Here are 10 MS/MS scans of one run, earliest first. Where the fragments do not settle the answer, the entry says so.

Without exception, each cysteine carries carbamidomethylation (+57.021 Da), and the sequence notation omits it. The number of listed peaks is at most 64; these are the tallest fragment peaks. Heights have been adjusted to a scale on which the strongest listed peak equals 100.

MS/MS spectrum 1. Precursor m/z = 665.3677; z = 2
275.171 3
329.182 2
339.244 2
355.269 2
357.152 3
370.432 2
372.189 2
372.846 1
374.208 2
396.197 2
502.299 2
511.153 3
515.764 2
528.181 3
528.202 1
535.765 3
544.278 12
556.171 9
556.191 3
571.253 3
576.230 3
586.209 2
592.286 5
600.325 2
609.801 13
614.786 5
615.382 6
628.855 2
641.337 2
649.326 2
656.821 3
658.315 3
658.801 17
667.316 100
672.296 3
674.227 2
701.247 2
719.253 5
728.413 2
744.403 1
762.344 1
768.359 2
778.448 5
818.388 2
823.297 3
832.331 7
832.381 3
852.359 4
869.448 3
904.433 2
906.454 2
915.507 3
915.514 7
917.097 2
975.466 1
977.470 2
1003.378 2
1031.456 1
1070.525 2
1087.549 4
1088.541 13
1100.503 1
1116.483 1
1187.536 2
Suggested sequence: IKLAAACLDAQR
Certainty: 0.90
PTMs: only the fixed ones
Calculated mass: 1328.7235 Da
Cleavages seen: 6 of 11
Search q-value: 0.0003
Stretches of unproven order: I1-K2, L8-D9, A10-R12
Identified fragments:
- b3, 355.269
- y3, 374.208
- y10-H2O 2+, 535.765
- y11-NH3 2+, 600.325
- b7, 728.413
- y6, 762.344
- y8, 904.433
- y9, 975.466
- y10-H2O, 1070.525
- y10, 1088.541

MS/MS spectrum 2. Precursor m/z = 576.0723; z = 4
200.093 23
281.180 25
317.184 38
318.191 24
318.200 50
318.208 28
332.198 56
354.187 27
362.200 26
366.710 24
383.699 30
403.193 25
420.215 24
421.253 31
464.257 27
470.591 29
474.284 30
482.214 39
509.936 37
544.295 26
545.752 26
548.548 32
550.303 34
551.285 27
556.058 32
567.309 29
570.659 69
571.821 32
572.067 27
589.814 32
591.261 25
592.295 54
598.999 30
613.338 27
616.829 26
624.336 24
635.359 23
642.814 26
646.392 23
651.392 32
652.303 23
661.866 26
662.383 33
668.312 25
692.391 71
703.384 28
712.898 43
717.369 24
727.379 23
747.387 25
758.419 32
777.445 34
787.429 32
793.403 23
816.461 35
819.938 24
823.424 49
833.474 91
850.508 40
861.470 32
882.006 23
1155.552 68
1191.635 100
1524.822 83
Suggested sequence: HKNLGLNTTVNYILKTENTK
Certainty: 0.90
PTMs: none
Calculated mass: 2300.2488 Da
Cleavages seen: 7 of 19
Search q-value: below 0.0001
Source protein: Transporter (SAMN05444388_102590, A0A1M5JLB0)
Protein positions: 200-219
Protein's organism: Flavobacterium johnsoniae
Stretches of unproven order: H1-G5, V10-I13, L14-K15, T16-E17, N18-K20
Identified fragments:
- b6 2+, 332.198
- y3, 362.200
- b5, 550.303
- b15 3+, 570.659
- parent-NH3 4+, 571.821
- parent-NH3 4+ isotope, 572.067
- y5, 592.295
- y11 2+, 661.866
- y12-H2O 2+, 703.384
- b7, 777.445
- y7-NH3, 816.461
- y14 2+, 819.938
- y7, 833.474
- b8-NH3, 861.470
- y13, 1524.822

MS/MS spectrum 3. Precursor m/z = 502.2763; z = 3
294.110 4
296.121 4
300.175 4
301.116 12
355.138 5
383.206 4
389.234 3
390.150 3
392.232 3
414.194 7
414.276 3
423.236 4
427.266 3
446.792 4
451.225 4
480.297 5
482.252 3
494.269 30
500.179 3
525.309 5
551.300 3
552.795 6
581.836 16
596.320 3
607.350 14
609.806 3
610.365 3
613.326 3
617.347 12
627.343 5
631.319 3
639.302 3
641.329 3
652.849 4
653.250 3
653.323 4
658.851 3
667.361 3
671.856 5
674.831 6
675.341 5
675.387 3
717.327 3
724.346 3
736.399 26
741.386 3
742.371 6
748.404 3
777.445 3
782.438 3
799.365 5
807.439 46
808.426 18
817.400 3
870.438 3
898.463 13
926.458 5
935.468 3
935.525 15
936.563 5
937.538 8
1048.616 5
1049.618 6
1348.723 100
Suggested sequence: GVDANLKAEIATFR
Certainty: 0.99
PTMs: none
Calculated mass: 1503.8045 Da
Cleavages seen: 10 of 13
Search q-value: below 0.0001
Stretches of unproven order: G1-V2, T12-R14
Identified fragments:
- internal DAN, 301.116
- y3, 423.236
- internal ANLK, 427.266
- y4, 494.269
- y10 2+, 581.836
- y5, 607.350
- y11 2+, 617.347
- y6, 736.399
- y7, 807.439
- b9, 898.463
- y8, 935.525
- y9, 1048.616
- y12, 1348.723

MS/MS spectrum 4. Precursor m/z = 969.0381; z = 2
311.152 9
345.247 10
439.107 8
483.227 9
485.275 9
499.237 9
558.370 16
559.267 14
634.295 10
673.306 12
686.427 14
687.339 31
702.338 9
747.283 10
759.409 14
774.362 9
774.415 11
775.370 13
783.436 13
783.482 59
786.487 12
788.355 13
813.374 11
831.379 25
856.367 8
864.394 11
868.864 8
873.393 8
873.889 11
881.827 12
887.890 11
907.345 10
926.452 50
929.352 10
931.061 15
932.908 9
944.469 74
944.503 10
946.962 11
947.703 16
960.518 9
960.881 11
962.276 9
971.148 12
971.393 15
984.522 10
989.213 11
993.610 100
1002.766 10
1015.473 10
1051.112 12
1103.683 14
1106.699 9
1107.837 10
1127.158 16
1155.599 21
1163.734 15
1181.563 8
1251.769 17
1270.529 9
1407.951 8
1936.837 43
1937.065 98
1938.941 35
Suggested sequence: GTITDAQSGIPIPGANVVVK
Certainty: 0.90
PTMs: none
Calculated mass: 1936.0629 Da
Cleavages seen: 9 of 19
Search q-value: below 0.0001
Source protein: SusC-like TonB-dependent receptor (Fjoh_2043, A5FI95)
Protein positions: 28-47
Protein's organism: Flavobacterium johnsoniae
Stretches of unproven order: G1-A6, P11-I12, G14-A15, N16-V17, V18-K20
Identified fragments:
- y3, 345.247
- y5, 558.370
- b6, 559.267
- y7, 686.427
- b7, 687.339
- b8, 774.362
- y16-NH3 2+, 774.415
- y8, 783.482
- b9-H2O, 813.374
- b9, 831.379
- b10-H2O, 926.452
- b10, 944.469
- parent-NH3 2+, 960.518
- y10, 993.610
- y11, 1106.699
- y12, 1163.734
- parent, 1937.065

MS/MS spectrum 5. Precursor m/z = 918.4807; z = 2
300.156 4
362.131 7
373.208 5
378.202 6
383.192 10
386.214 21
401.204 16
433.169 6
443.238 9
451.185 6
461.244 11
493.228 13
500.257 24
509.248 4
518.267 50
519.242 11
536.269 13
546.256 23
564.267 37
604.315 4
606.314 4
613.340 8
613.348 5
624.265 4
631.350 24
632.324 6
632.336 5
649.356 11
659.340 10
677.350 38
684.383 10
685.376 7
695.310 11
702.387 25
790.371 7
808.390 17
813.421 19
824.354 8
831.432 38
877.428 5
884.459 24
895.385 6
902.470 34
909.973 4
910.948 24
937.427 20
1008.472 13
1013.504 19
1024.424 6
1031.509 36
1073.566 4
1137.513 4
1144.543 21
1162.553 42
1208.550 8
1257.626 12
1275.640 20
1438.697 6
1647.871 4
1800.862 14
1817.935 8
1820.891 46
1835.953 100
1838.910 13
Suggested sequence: STVNFTIDDLKEIANR
Certainty: 0.60
Identified fragments:
- b15 2+, 831.432
- parent-NH3 2+, 909.973
- y9, 1073.566
- y14, 1647.871
- parent, 1835.953

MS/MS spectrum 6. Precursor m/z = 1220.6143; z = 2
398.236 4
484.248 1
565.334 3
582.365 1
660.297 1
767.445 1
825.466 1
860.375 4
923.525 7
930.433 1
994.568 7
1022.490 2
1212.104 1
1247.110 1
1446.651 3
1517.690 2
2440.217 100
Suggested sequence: GNLIIAGQGVAPTSMGLSNDFSYK
Certainty: 0.90
PTMs: none
Calculated mass: 2439.2104 Da
Cleavages seen: 6 of 23
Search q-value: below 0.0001
Source protein: TonB-linked outer membrane protein, SusC/RagA family (SAMN05444388_12128, A0A1M5VZ16)
Protein positions: 851-874
Protein's organism: Flavobacterium johnsoniae
Stretches of unproven order: G1-I4, I5-A6, G7-Q8, G9-V10, P12-L17, S18-K24
Identified fragments:
- b4, 398.236
- b6-NH3, 565.334
- b6, 582.365
- b8, 767.445
- y7, 860.375
- b10, 923.525
- b11, 994.568
- parent-NH3 2+, 1212.104
- y13, 1446.651
- y14, 1517.690
- parent, 2440.217

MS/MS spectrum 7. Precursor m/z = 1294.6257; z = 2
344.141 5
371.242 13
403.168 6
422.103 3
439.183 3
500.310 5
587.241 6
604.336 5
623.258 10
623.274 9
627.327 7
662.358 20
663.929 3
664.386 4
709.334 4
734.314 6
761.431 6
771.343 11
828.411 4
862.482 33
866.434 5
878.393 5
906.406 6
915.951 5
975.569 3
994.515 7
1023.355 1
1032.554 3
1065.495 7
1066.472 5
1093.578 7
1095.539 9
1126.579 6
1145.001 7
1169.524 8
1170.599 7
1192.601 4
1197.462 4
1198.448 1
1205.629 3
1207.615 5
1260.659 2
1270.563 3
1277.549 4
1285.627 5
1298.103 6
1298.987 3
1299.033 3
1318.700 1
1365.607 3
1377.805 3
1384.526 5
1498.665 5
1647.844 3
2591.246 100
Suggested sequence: SYSAVDFGNDLTLDDITVYQVPR
Certainty: 0.99
PTMs: none
Calculated mass: 2587.2442 Da
Cleavages seen: 11 of 22
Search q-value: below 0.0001
Source protein: SprB (sprB, A1E5U5)
Protein positions: 867-889
Protein's organism: Flavobacterium johnsoniae
Stretches of unproven order: S1-D6, F7-N9, D10-L11, Y19-Q20, V21-R23
Identified fragments:
- y3, 371.242
- b6, 623.274
- y5, 662.358
- y6, 761.431
- y7, 862.482
- y8, 975.569
- b11, 1169.524
- y10, 1205.629
- b12, 1270.563
- parent-H2O 2+, 1285.627
- y11, 1318.700
- b13-H2O, 1365.607
- b14, 1498.665
- y14, 1647.844

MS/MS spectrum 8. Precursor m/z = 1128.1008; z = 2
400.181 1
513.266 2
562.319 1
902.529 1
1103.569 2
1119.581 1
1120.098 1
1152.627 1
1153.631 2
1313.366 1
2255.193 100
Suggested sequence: GPSGTLFGSSLVSYGGLINTVTK
Certainty: 0.60
Identified fragments:
- b5, 400.181
- b6, 513.266
- y5, 562.319
- y9, 902.529
- b12, 1103.569
- parent-NH3 2+, 1119.581
- y11, 1152.627
- y11 isotope, 1153.631
- parent, 2255.193

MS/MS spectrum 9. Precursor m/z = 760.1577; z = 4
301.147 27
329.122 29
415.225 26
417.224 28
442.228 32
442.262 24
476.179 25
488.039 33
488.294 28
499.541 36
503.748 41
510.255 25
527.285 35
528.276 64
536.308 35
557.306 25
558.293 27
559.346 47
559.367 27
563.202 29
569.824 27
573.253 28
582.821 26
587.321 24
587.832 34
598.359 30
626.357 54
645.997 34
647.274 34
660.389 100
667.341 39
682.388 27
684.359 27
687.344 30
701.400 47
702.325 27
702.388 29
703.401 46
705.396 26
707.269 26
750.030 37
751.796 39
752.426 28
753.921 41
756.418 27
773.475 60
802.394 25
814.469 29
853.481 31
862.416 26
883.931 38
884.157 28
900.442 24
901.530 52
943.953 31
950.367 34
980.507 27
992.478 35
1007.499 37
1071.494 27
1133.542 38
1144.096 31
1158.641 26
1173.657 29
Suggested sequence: VALQDVINPLTNEVMVQSGQQITEAIVK
Certainty: 0.90
PTMs: none
Calculated mass: 3036.6165 Da
Cleavages seen: 8 of 27
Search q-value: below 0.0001
Source protein: DNA-directed RNA polymerase subunit beta' (rpoC, A5FIJ4)
Protein positions: 858-885
Protein's organism: Flavobacterium johnsoniae
Stretches of unproven order: V1-D5, I7-N8, P9-Q17, S18-Q20, E24-K28
Identified fragments:
- internal DVIN, 442.228
- y8-H2O 2+, 442.262
- b5-NH3, 510.255
- b5, 527.285
- y5, 559.346
- y11 2+, 587.321
- a6, 598.359
- b6, 626.357
- y6, 660.389
- y7, 773.475
- b8, 853.481
- y8, 901.530
- y11, 1173.657

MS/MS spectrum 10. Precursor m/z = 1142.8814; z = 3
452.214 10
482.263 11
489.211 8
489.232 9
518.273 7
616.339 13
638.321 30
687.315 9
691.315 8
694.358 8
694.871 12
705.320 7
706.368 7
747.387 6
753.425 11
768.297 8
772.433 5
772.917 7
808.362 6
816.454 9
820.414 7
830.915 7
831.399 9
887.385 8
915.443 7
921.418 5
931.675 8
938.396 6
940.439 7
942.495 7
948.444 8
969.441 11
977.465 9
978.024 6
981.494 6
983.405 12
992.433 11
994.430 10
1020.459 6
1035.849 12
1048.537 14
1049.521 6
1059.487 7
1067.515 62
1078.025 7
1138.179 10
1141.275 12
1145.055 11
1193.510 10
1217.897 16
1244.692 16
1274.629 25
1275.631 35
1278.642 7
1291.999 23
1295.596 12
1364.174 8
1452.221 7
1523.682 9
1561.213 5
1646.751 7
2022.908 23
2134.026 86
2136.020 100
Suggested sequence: GFNIGDTNTCITPVYLEGSIPEAMVMVNDLR
Certainty: 0.90
PTMs: only the fixed ones
Calculated mass: 3425.6305 Da
Cleavages seen: 8 of 30
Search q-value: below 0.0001
Stretches of unproven order: G1-T7, N8-I11, T12-L16, E17-S19, P21-E22, A23-V25, V27-R31
Identified fragments:
- internal NTCI, 489.211
- y5, 616.339
- b7-H2O, 687.315
- y12 2+, 694.358
- b7, 705.320
- y6, 747.387
- y15 2+, 830.915
- y9, 1048.537
- b11, 1193.510
- y11, 1274.629
- y11 isotope, 1275.631
- b19-NH3, 2022.908
- b20-NH3, 2136.020

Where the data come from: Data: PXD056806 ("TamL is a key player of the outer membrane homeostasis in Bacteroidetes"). Sampled organism(s): Flavobacterium johnsoniae. Recorded for this sample: medium: CYE medium. enzyme=trypsin. Source instrument: timsTOF Pro.